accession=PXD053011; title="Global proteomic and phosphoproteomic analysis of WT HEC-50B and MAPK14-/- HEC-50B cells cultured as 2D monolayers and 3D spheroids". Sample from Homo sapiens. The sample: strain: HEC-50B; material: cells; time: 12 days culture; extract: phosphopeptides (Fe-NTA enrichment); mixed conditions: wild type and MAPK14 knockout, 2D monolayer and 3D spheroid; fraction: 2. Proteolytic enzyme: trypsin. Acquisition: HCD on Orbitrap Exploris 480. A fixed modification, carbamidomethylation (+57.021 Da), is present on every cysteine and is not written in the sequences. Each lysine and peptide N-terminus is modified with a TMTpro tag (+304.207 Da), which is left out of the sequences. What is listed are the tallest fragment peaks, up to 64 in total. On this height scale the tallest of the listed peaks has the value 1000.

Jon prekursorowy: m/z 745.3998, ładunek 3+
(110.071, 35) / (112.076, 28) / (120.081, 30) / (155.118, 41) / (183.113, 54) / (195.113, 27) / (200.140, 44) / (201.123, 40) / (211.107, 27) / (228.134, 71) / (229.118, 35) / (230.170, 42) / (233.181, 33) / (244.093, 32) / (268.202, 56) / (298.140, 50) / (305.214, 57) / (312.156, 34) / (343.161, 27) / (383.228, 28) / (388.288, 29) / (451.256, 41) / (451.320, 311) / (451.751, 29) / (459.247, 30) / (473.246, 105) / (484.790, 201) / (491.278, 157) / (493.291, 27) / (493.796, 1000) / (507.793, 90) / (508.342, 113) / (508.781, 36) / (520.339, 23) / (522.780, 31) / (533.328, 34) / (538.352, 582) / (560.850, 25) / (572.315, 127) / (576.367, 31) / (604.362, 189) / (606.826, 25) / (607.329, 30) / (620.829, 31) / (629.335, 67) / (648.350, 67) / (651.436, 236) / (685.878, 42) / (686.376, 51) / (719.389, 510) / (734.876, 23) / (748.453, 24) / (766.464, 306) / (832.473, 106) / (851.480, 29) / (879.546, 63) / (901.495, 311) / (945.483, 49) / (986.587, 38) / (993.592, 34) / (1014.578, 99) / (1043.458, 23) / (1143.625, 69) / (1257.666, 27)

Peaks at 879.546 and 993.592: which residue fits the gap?
Between the peaks lies a gap of 114.046, matching asparagine (N), for which the residue mass is 114.043.

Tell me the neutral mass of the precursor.
2233.178 Da, calculated as (m/z − 1.00728) × 3.

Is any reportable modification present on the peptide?
Yes, phosphorylation on S6.

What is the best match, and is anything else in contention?
GELDLS[Phospho]LENLDLSK
Posterior probability: 99%

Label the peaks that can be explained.
183.11 (LS-H2O internal) | 200.14 (NL-CO internal) | 201.12 (LS internal) | 228.13 (NL internal) | 229.12 (LD internal) | 244.09 (EN internal) | 305.21 (cleaved tag) | 343.16 (NLD internal) | 451.32 (y1) | 491.28 (b2) | 520.34 (y2-H2O) | 538.35 (y2) | 576.37 (a3) | 604.36 (b3) | 651.44 (y3) | 719.39 (b4) | 748.45 (y4-H2O) | 766.46 (y4) | 832.47 (b5) | 879.55 (y5) | 901.50 (b6-H3PO4) | 993.59 (y6) | 1014.58 (b7-H3PO4) | 1143.63 (b8-H3PO4) | 1257.67 (b9-H3PO4)